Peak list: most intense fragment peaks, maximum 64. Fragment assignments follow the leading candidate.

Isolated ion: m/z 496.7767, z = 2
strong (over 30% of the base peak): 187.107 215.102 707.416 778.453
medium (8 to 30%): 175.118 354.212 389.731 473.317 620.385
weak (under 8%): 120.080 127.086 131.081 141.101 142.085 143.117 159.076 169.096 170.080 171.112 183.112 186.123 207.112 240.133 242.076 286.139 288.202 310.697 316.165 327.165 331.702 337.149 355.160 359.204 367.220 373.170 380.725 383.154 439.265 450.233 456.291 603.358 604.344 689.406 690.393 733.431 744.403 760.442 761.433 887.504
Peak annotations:
| m/z | ion |
|---|---|
| 175.118 | y1+ +R |
| 288.202 | y2+ +L |
| 473.317 | y3+ +K(+57.02) |
| 620.385 | y4+ +F |
| 310.697 | y4++ |
| 707.416 | y5+ +S |
| 354.212 | y5++ |
| 778.453 | y6+ +A |
| 389.731 | y6++ |
| 439.265 | y7++ +V |
| 215.102 | b2+ +DV |
| 286.139 | b3+ +A |
| 373.170 | b4+ +S |
| 456.291 | y3-NH3+ |
| 603.358 | y4-NH3+ |
| 689.406 | y5-H2O+ |
| 690.393 | y5-NH3+ |
| 760.442 | y6-H2O+ |
| 761.433 | y6-NH3+ |
| 380.725 | y6-H2O++ |
| 355.160 | b4-H2O+ |
| 187.107 | a2+ |
| 131.081 | internal AS-CO |
| 143.117 | internal VA-CO |
| 159.076 | internal AS |
| 171.112 | internal VA |
| 120.080 | imm(F) |
Proposed sequence: DVASFK(+57.02)LR
Confidence: 90%
Mods: carbamidomethylation on K6 | Theoretical neutral mass: 991.5451 Da | Precursor mass error: -6.3 ppm | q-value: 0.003 | Source protein: Large ribosomal subunit protein uL5 (rplE, A5FMY8) | Taxon: Flavobacterium johnsoniae | Neutral mass: 991.539 Da

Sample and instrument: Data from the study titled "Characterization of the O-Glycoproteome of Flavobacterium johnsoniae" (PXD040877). The sample was obtained from Flavobacterium johnsoniae UW101. Proteins were digested with trypsin. The spectra were recorded on Orbitrap Fusion Lumos.